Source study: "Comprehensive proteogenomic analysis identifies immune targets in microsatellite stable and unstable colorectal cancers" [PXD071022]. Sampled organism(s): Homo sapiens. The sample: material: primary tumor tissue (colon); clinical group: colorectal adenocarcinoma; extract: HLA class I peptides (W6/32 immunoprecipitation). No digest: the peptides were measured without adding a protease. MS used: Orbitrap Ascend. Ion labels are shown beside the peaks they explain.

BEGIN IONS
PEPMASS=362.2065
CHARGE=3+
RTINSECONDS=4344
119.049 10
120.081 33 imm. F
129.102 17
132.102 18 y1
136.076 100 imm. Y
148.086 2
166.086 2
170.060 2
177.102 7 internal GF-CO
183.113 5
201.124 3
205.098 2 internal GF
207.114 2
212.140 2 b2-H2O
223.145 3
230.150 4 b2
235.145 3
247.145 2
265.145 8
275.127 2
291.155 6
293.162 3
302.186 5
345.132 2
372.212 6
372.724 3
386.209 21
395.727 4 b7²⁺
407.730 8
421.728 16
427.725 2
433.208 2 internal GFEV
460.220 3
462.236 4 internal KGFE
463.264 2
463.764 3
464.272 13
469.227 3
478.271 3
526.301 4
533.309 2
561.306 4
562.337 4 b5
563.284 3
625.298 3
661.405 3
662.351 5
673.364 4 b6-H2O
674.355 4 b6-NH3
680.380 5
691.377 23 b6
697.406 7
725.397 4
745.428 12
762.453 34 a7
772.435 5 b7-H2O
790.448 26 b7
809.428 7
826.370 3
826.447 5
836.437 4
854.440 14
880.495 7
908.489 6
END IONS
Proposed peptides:
#1 KTKGFEVYL, 99%
PTMs: none
Chemical formula: C52H81N11O14
Calculated monoisotopic mass: 1083.5964 Da
Error: +1.1 ppm
Matched intensity: 52%
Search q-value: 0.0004
Neutral mass: 1083.598 Da